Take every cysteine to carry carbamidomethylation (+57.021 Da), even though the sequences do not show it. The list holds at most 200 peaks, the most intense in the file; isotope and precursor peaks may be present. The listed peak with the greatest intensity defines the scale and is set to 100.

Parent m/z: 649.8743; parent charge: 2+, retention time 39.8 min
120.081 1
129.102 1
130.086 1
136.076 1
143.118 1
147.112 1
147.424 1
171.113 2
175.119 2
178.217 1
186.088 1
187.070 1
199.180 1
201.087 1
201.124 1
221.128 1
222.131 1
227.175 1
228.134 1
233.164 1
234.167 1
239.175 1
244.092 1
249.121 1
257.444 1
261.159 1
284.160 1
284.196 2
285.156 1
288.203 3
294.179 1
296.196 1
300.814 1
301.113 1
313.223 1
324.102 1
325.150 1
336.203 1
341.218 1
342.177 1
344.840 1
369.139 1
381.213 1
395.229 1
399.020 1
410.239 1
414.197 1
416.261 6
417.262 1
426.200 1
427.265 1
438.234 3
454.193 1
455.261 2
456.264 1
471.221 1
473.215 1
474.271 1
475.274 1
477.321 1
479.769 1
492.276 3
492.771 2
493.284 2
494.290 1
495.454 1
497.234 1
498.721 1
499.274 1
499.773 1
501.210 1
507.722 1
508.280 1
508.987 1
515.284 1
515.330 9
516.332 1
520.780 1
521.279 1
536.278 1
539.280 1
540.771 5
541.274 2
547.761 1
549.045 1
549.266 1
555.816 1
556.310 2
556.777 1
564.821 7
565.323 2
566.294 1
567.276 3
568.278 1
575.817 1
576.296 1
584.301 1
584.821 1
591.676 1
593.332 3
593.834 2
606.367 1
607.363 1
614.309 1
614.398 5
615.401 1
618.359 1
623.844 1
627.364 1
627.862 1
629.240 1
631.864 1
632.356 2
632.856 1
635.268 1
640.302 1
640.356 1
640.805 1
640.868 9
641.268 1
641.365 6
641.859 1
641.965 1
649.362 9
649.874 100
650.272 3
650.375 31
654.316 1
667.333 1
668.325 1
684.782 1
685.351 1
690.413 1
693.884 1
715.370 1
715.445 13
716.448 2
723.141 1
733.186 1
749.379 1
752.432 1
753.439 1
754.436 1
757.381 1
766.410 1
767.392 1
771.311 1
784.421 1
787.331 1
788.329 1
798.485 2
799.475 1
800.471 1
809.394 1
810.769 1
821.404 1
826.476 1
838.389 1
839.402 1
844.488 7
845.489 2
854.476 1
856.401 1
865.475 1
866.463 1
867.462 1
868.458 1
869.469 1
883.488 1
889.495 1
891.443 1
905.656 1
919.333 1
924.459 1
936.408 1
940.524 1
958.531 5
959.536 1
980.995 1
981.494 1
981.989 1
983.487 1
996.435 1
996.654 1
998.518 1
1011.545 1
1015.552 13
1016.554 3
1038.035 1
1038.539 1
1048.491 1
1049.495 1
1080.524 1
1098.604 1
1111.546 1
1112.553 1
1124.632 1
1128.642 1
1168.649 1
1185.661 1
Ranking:
* LGLGNETVVQLR, confident, 99%
Mass error: -1.0 ppm
Share of listed intensity explained: 76%
Bonds covered: 11 of 11
Precursor neutral mass: 1297.734 Da
Fragment ions: 143.12 -> a2+; 171.11 -> b2+; 175.12 -> y1+; 201.12 -> TV internal; 228.13 -> VQ internal; 244.09 -> NE internal; 284.20 -> b3+; 285.16 -> LGN internal; 288.20 -> y2+; 301.11 -> GNE internal; 313.22 -> a4+; 341.22 -> b4+; 342.18 -> GLGN internal; 414.20 -> LGNE internal; 416.26 -> y3+; 417.26 -> y3+ isotope; 427.27 -> a5+; 438.23 -> b5-NH3+; 455.26 -> b5+; 456.26 -> b5+ isotope; 479.77 -> y8++; 499.27 -> y9-H2O++; 499.77 -> y9-H2O++ isotope; 508.28 -> y9++; 515.33 -> y4+; 516.33 -> y4+ isotope; 555.82 -> y10-H2O++; 556.31 -> y10-NH3++; 564.82 -> y10++; 565.32 -> y10++ isotope; 566.29 -> b6-H2O+; 567.28 -> b6-NH3+; 568.28 -> b6-NH3+ isotope; 584.30 -> b6+; 584.82 -> y11-NH3++; 593.33 -> y11++; 593.83 -> y11++ isotope; 614.40 -> y5+; 615.40 -> y5+ isotope; 640.87 -> p-H2O++; 641.37 -> p-H2O++ isotope; 649.87 -> p++; 650.38 -> p++ isotope; 668.33 -> b7-NH3+; 685.35 -> b7+; 715.45 -> y6+; 716.45 -> y6+ isotope; 766.41 -> b8-H2O+; 767.39 -> b8-NH3+; 784.42 -> b8+; 826.48 -> y7-H2O+; 844.49 -> y7+; 845.49 -> y7+ isotope; 865.48 -> b9-H2O+; 866.46 -> b9-NH3+; 867.46 -> b9-NH3+ isotope; 868.46 -> b9-NH3+ 2nd isotope; 883.49 -> b9+; 940.52 -> y8-H2O+; 958.53 -> y8+; 959.54 -> y8+ isotope; 998.52 -> y9-NH3+; 1011.55 -> b10+; 1015.55 -> y9+; 1016.55 -> y9+ isotope; 1124.63 -> b11+; 1128.64 -> y10+; 1185.66 -> y11+

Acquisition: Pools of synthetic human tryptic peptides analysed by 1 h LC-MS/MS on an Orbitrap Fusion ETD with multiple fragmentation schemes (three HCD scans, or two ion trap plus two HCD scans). Sample conditions: run type: standard. The experiment used HCD for fragmentation. Material: synthetic peptides.